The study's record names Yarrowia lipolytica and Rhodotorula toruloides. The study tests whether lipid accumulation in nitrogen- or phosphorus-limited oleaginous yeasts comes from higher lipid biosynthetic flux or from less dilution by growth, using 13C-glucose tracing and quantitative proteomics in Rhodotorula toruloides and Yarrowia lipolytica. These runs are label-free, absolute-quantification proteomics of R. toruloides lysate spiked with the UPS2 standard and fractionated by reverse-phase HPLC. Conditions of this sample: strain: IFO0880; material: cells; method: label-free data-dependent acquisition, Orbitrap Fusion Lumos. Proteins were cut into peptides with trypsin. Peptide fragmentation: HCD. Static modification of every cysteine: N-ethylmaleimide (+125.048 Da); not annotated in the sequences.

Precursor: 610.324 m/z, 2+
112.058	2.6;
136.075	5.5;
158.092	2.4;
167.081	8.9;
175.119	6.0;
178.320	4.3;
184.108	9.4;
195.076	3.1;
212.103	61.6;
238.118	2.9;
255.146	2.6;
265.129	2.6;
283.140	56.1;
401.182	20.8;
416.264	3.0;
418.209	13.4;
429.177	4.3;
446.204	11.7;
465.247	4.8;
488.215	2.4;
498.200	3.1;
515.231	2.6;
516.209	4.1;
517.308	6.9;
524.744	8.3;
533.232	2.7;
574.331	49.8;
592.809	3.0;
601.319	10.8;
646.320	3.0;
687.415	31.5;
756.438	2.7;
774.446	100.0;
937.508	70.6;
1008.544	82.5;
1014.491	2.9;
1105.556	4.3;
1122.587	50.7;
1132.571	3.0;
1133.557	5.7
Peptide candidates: {"PNAYSLGTQLR": "high, 99%"}
Formula: C53H86N16O17; Calculated monoisotopic mass: 1218.6357 Da; Explained intensity: 89%; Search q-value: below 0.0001; Precursor neutral mass: 1218.633 Da
Peak labels:
136.075: immonium Y
158.092: y1-NH3
175.119: y1
184.108: a2
195.076: b2-NH3
212.103: b2
255.146: a3
265.129: b3-H2O
283.140: b3
416.264: y3
418.209: a4
429.177: b4-NH3
446.204: b4
516.209: b5-NH3
517.308: y4
533.232: b5
574.331: y5
601.319: precursor-H2O^2
646.320: b6
687.415: y6
756.438: y7-H2O
774.446: y7
937.508: y8
1008.544: y9
1105.556: y10-NH3
1122.587: y10